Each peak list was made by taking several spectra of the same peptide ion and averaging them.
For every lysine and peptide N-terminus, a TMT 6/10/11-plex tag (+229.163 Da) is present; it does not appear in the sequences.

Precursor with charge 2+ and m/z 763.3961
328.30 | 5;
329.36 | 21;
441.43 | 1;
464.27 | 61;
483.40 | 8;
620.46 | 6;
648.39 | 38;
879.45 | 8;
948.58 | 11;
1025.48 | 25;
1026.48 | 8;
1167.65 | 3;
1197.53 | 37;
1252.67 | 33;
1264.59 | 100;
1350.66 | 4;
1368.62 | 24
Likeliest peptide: VATFWIDSDSR (confidence 0.99)
Modified residues: only the fixed ones
Matched intensity: 77%
Stretches of unproven order: A2-T3, W5-D7, S8-D9, S10-R11
Assignments:
328.30 | 5 unknown;
329.36 | 21 b(1);
441.43 | 1 unknown;
464.27 | 61 y(4);
483.40 | 8 b(3)-H2O;
620.46 | 6 a(4);
648.39 | 38 b(4);
879.45 | 8 unknown;
948.58 | 11 unknown;
1025.48 | 25 y(8);
1026.48 | 8 y(8) M+1;
1167.65 | 3 unknown;
1197.53 | 37 y(10);
1252.67 | 33 unknown;
1264.59 | 100 b(9);
1350.66 | 4 unknown;
1368.62 | 24 unknown

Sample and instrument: The sample derives from Zea mays. Fragmentation | CID. Fragments were measured at unit resolution, so match them within 0.5 m/z.